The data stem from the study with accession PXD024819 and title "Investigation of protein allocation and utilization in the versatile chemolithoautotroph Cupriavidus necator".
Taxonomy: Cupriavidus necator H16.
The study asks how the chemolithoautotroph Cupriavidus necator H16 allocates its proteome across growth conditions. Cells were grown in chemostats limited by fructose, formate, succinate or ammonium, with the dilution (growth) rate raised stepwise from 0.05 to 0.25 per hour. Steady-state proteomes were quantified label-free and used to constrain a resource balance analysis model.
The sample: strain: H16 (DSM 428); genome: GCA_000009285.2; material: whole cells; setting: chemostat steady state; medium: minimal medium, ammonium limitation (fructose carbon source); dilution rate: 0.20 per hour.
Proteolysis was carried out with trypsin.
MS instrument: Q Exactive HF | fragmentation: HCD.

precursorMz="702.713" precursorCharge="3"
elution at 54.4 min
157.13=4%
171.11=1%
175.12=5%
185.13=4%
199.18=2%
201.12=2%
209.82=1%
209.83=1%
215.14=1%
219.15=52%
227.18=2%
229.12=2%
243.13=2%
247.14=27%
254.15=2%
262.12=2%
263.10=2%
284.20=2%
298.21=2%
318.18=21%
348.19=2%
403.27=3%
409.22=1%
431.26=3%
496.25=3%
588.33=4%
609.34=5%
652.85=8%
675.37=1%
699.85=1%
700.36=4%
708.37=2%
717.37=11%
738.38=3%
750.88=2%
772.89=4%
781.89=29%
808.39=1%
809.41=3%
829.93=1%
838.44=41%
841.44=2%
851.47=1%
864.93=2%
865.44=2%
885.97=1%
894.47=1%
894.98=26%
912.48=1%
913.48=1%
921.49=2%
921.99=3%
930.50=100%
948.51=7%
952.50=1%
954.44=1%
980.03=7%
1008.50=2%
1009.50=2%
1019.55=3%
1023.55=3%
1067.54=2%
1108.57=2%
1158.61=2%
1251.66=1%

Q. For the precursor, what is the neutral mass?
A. From (m/z − 1.00728) × 3 we get 2105.117 Da.

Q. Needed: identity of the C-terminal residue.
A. R = arginine.

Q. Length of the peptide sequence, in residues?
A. 18 amino acid residues.

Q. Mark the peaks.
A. 930.50 [y16++] | 219.15 [a2] | 838.44 [y14++] | 781.89 [y13++] | 247.14 [b2] | 894.98 [y15++] | 318.18 [b3] | 717.37 [y12++] | 652.85 [y11++] | 948.51 [y8] | 980.03 [y17++] | 175.12 [y1] | 609.34 [y5] | 157.13 [int. AL-CO] | 588.33 [y10++] | 185.13 [int. AL] | 772.89 [y13-H2O++] | 738.38 [y6] | 921.99 [y16-NH3++] | 431.26 [b4] | 1019.55 [y9] | 403.27 [a4] | 496.25 [y4] | 284.20 [int. VAL] | 921.49 [y16-H2O++] | 708.37 [y12-H2O++] | 1158.61 [b10] | 201.12 [int. LS] | 199.18 [int. LL-CO] | 298.21 [int. ALL] | 227.18 [int. LL] | 243.13 [int. LE] | 829.93 [y14-NH3++] | 215.14 [int. LE-CO] | 171.11 [int. VA] | 885.97 [y15-H2O++] | 851.47 [y7] | 409.22 [y3]

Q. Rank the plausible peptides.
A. FVALLEEERAPLELSSFR - secure, 99%

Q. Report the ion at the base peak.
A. Peak m/z 930.50 -> y16++: the last 16 residues (ALLEEERAPLELSSFR), charge 2+.